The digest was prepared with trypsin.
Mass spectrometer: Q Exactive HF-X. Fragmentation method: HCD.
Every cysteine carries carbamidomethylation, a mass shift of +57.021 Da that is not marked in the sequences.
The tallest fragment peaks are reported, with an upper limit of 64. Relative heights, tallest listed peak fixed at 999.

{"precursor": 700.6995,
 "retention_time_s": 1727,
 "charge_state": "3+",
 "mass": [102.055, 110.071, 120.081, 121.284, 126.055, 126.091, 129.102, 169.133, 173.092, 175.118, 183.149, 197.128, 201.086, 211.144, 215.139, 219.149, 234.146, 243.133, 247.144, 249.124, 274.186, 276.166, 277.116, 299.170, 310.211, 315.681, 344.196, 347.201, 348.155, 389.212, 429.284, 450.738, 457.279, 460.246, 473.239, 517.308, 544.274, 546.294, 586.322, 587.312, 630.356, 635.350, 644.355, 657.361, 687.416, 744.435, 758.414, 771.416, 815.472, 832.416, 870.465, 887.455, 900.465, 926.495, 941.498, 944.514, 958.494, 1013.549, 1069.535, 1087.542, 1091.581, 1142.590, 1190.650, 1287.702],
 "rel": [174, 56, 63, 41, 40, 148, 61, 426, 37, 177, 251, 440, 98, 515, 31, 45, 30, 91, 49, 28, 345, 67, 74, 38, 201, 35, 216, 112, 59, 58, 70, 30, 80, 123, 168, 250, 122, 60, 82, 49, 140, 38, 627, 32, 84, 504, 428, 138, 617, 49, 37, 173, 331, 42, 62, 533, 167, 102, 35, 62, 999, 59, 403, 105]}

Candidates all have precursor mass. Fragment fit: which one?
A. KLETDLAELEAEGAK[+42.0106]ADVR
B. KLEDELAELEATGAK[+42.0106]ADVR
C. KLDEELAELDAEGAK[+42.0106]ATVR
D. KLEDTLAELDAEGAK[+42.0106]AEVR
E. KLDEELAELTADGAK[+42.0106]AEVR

Best fit: A
b and y ions that find a matching peak: 16 for A, 7 for B, 5 for C, 9 for D and 5 for E.

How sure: high
Ions assigned: 102.06 is Imm-E; 126.09 is Imm-K(ac)-NH3; 175.12 is y1; 274.19 is y2; 299.17 is int(GAK[+42.0106]); 315.68 is y5^2+; 389.21 is y3; 450.74 is b8^2+; 460.25 is y4; 544.27 is y10^2+; 630.36 is y5; 758.41 is y7; 771.42 is b7; 887.46 is y8; 900.47 is b8; 958.49 is y9; 1013.55 is b9; 1087.54 is y10; 1142.59 is b10